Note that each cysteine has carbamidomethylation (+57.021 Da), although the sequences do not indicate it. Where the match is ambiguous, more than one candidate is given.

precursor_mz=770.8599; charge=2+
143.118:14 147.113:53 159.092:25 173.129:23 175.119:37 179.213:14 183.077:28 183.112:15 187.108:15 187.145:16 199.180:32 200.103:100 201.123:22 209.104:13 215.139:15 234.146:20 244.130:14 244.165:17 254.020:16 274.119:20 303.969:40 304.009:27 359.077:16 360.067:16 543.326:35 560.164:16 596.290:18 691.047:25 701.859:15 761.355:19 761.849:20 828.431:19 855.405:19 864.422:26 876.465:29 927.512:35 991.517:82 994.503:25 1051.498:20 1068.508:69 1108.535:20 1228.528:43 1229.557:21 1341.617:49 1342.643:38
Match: AQLCGFLEQMESK
How sure: 0.99
Theoretical neutral mass: 1539.7062 Da
Precursor mass error: -0.6 ppm
Matched intensity: 33%
Cleavages seen: 6 of 12
From protein: GRIP and coiled-coil domain containing 2 (GCC2, E1BB16)
Position in protein: 755-767
Taxon: Bos taurus
Residues the ladder does not order: A1-Q2, G5-F6, L7-E11
Ions assigned: 147.113: y1; 183.077: b2-NH3; 200.103: b2; 234.146: y2; 761.849: precursor-H2O 2+; 864.422: y7; 1068.508: y9; 1228.528: y10; 1341.617: y11

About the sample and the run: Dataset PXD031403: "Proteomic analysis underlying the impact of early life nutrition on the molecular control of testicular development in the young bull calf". The sample was prepared from Bos taurus. Experimental condition: material: testes parenchyma. Digestion of the proteins employed trypsin. Data were collected with HCD fragmentation on Q Exactive.